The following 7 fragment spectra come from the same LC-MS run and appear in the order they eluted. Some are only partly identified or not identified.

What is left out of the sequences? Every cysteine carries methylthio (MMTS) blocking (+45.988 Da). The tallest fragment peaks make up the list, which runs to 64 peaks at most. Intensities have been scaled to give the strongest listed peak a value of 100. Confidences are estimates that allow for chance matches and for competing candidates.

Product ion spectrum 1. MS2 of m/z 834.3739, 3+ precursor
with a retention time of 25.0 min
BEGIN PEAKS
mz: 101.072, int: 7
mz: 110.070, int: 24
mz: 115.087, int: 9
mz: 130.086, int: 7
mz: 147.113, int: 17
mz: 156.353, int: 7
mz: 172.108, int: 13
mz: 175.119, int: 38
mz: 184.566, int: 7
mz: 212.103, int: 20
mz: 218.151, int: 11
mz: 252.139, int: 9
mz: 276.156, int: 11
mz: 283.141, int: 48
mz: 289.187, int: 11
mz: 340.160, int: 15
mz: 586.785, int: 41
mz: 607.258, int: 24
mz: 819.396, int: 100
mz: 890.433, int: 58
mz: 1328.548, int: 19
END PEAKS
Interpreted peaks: 819.396 y11, 890.433 y12, 283.141 b4, 586.785 y15++, 212.103 b3, 1328.548 b18, 147.113 y1, 340.160 b5, 289.187 y3, 218.151 y2, 130.086 y1-NH3, 101.072 immonium Q
Peptide call: GGPAGAQSN(deam)SSGGAGGGGPGQAGSGGGAGSAAK selected as M+1, 70% / GGPAGAQ(deam)SNSSGGAGGGGPGQAGSGGGAGSAAK selected as M+1, 15%

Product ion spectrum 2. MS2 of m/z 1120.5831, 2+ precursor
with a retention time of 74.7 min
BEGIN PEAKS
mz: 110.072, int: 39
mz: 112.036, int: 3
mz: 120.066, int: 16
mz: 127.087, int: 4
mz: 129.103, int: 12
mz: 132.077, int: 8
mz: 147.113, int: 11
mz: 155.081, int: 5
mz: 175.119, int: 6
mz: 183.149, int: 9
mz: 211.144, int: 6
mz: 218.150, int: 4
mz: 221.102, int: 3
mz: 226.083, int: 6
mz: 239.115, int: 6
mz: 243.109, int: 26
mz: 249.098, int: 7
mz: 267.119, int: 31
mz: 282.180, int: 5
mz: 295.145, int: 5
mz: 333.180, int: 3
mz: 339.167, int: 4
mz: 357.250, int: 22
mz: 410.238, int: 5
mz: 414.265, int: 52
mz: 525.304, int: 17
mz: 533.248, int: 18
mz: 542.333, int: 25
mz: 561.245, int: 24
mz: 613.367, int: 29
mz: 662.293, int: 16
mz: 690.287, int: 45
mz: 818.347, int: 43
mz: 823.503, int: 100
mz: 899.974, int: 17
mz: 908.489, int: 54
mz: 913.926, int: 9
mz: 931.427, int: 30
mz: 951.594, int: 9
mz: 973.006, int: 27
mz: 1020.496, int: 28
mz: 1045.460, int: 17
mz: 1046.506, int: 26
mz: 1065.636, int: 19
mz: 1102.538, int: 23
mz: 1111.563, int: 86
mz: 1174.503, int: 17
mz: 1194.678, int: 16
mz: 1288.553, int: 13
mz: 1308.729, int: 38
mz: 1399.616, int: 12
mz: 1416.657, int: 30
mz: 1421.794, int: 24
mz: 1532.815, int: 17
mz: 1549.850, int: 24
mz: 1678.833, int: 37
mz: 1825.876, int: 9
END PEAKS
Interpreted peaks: 823.503 y8, 1111.563 precursor-NH3++, 908.489 y16++, 414.265 y4, 690.287 b5, 818.347 b6, 110.072 immonium H, 1308.729 y12, 1416.657 b11, 931.427 b7, 613.367 y6, 973.006 y17++, 542.333 y5, 1421.794 y13, 1549.850 y14, 561.245 b4, 357.250 y3, 1065.636 y10, 533.248 a4, 1045.460 b8, 525.304 y5-NH3, 1532.815 y14-NH3, 899.974 y16-NH3++, 1174.503 b9, 662.293 a5, 1194.678 y11, 1288.553 b10, 1399.616 b11-NH3, 129.103 y1-H2O, 147.113 y1, 1825.876 b15, 183.149 internal-PL-CO, 951.594 y9, 211.144 internal-PL, 295.145 b2, 282.180 internal-PLA, 410.238 internal-PLAQ, 155.081 internal-GP, 127.087 internal-GP-CO
Peptide call: FFEHEQLNENKPLAQGPLK selected as M+1, 99%

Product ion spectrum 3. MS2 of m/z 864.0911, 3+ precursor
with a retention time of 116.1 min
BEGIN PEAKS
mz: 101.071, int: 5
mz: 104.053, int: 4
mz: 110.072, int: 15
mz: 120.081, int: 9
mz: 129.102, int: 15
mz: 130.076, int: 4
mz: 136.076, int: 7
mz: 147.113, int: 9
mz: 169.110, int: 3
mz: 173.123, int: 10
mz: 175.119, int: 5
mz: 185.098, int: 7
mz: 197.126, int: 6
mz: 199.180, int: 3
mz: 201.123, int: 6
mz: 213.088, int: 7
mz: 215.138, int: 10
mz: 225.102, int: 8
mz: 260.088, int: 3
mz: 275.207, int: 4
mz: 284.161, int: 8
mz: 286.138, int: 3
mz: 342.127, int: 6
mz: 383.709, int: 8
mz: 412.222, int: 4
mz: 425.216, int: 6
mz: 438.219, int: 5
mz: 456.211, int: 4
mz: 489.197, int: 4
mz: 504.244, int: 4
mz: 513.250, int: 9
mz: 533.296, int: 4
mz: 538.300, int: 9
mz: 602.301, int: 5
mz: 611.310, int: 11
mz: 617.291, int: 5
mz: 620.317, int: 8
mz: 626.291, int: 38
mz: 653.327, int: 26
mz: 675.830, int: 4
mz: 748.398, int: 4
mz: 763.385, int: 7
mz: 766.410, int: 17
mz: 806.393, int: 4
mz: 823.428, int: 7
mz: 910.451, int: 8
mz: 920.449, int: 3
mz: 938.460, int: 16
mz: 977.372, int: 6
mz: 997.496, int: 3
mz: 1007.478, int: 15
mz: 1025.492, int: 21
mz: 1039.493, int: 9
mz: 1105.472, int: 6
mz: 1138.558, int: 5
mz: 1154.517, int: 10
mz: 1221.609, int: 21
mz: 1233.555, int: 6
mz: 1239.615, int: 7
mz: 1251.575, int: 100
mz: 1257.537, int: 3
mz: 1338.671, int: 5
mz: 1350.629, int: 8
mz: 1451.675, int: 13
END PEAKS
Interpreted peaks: 1251.575 y10, 626.291 y10++, 653.327 b6, 1221.609 b12-H2O, 1025.492 b10, 766.410 b7, 938.460 b9, 1007.478 b10-H2O, 110.072 immonium H, 129.102 y1-H2O, 1451.675 y12, 611.310 b12-H2O++, 1154.517 y9, 215.138 internal-LT, 538.300 b5, 513.250 b10++, 120.081 immonium F, 147.113 y1, 1039.493 y8, 225.102 b2, 1350.629 y11, 620.317 b12++, 383.709 b7++, 910.451 y7, 213.088 internal-PD, 823.428 b8, 763.385 y6, 1239.615 b12, 342.127 internal-PDE, 425.216 b4, 201.123 internal-TV, 1233.555 y10-H2O, 617.291 y10-H2O++, 748.398 b7-H2O, 675.830 y11++, 533.296 y4, 504.244 b10-H2O++, 275.207 y2, 412.222 b8++, 489.197 internal-PDEF, 920.449 b9-H2O, 286.138 internal-DIG, 260.088 internal-GDS, 997.496 a10
Peptide call: HSTVLDIGDSLTVPDEFTEEEKK selected as M+1, 99%

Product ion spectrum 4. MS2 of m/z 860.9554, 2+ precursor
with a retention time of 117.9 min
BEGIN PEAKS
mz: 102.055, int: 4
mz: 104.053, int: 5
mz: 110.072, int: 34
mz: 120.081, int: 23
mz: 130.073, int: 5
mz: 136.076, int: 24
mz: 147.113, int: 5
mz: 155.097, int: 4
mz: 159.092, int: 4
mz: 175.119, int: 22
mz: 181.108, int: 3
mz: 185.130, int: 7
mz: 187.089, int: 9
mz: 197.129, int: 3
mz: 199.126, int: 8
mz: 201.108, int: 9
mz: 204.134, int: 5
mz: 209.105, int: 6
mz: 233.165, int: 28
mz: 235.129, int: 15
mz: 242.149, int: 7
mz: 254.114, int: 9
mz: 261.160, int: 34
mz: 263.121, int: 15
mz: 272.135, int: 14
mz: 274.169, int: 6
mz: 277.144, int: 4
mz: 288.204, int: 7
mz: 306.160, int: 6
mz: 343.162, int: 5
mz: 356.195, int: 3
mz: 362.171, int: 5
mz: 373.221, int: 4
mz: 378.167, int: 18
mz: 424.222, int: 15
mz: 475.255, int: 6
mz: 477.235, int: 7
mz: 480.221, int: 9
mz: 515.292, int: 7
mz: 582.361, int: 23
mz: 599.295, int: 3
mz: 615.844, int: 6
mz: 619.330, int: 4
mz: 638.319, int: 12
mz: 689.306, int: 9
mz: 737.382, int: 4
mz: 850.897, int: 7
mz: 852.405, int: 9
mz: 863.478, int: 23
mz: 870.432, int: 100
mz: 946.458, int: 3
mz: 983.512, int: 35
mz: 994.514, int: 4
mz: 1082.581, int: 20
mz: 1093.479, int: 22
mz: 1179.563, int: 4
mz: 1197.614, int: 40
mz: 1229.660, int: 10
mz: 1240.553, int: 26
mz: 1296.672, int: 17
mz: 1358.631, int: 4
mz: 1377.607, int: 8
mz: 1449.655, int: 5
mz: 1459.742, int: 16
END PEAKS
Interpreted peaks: 870.432 y8, 1197.614 y11, 983.512 y9, 261.160 b2, 233.165 a2, 136.076 immonium Y, 120.081 immonium F, 175.119 y1, 1082.581 y10, 378.167 internal-YVD, 1296.672 y12, 1459.742 y13, 424.222 b3, 638.319 b5, 515.292 y5, 477.235 internal-YVDV, 102.055 immonium E, 373.221 y3, 737.382 b6, 356.195 y3-NH3
Peptide call: FIYVDVIPEEAAPTR selected as M+1, 99%

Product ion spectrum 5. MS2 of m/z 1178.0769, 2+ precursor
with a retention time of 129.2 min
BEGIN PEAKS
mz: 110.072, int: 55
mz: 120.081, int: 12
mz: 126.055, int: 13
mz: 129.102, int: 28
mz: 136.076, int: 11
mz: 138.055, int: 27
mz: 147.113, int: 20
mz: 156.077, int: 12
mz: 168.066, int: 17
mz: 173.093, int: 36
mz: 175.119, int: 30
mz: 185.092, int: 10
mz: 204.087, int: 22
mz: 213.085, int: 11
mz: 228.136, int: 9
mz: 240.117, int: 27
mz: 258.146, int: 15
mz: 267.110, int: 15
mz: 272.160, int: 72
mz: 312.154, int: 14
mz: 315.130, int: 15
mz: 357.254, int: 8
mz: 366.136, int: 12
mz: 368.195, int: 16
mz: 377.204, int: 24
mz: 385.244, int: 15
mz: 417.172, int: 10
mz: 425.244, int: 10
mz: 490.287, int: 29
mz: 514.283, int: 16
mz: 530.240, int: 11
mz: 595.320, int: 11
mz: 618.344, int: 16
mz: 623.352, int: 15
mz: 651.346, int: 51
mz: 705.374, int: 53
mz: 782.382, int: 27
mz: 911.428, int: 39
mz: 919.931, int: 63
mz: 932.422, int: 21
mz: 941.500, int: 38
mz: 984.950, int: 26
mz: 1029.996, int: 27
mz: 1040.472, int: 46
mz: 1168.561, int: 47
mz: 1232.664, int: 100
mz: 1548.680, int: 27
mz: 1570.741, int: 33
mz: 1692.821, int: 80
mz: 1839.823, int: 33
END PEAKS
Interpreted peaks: 272.160 b3, 919.931 y15++, 110.072 immonium H, 705.374 y6, 651.346 b6, 1040.472 b9, 911.428 b8, 941.500 y8, 173.093 b2, 1570.741 y13, 490.287 y4, 129.102 y1-H2O, 1548.680 b13, 782.382 b7, 1029.996 b18-H2O++, 377.204 y3, 147.113 y1, 618.344 y5, 514.283 b5, 258.146 y2-H2O, 267.110 internal-EH, 385.244 b4, 623.352 a6
Peptide call: TAVLEHMEELEEHVSQLTEK selected as M+3, 99%

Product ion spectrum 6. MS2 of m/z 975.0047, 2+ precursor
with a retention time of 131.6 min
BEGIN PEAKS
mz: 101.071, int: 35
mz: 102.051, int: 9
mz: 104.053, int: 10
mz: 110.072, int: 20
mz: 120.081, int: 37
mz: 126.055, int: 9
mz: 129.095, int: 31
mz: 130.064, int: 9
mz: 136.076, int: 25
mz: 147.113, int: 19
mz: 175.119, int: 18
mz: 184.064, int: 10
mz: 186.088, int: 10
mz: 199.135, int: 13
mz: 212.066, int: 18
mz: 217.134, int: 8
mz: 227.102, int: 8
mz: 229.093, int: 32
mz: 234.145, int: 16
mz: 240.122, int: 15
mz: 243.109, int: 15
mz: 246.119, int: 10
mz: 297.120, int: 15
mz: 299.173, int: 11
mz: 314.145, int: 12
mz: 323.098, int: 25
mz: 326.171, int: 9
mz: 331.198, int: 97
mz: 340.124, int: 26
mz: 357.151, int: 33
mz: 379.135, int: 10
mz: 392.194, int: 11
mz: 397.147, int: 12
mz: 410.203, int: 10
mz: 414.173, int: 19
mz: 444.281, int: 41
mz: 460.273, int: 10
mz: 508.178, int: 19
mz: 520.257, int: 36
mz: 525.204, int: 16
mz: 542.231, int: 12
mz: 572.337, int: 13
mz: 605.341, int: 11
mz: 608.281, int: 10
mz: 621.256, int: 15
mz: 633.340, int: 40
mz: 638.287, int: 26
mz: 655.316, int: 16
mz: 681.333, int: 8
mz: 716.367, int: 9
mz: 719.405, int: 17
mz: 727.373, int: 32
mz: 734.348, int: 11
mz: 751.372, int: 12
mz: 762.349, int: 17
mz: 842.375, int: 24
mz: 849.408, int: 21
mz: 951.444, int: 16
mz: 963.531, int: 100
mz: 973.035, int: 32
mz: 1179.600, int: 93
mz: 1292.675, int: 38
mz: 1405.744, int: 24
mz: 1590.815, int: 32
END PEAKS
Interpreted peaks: 963.531 y8, 331.198 y3, 1179.600 y10, 444.281 y4, 633.340 internal-PFFQL, 1292.675 y11, 120.081 immonium F, 520.257 internal-PFFQ, 101.071 immonium Q, 357.151 b3, 229.093 b2, 340.124 b3-NH3, 638.287 b6-NH3, 147.113 y1, 414.173 b4, 212.066 b2-NH3, 719.405 y6, 655.316 b6, 525.204 b5-NH3, 234.145 y2, 243.109 internal-NQ, 572.337 y5, 314.145 internal-QGQ, 751.372 b7-NH3, 542.231 b5, 397.147 b4-NH3, 392.194 internal-PFF, 299.173 internal-GQL, 186.088 internal-QG, 227.102 internal-EP
Peptide call: NNQGQLISEPFFQLPSK selected as M+2, 99%

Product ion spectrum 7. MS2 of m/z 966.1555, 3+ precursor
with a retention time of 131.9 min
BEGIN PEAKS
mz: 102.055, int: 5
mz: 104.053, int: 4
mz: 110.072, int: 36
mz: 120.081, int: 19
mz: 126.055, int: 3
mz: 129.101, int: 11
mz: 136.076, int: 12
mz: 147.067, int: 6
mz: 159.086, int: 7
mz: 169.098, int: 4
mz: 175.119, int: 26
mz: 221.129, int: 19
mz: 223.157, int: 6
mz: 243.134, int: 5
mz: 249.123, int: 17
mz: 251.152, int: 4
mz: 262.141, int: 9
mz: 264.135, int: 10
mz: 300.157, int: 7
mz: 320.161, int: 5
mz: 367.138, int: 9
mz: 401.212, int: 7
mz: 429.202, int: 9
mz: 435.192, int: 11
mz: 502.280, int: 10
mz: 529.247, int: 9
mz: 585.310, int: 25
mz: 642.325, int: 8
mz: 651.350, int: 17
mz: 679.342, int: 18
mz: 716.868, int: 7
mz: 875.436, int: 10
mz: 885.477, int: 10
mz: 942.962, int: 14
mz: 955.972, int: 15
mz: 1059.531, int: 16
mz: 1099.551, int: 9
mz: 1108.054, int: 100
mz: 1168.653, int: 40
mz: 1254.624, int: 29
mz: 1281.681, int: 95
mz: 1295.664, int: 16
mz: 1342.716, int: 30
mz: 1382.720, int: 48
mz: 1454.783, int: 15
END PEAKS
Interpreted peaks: 1108.054 y21++, 110.072 immonium H, 175.119 y1, 585.310 y5, 120.081 immonium F, 679.342 b6, 651.350 a6, 1295.664 y13, 1059.531 y20++, 429.202 b4, 1099.551 y21-NH3++, 716.868 y14++, 300.157 b3, 102.055 immonium E
Peptide call: GELELHPPAFPWSHGGPLSALDHSSVR selected as M+3, 90%

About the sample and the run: The material is from Gallus gallus. Recorded for this sample: strain: specific-pathogen-free White Leghorn; material: spleen; time: 4 days post-infection. Enzymatic digestion was performed using trypsin. The peptides were measured on Q Exactive.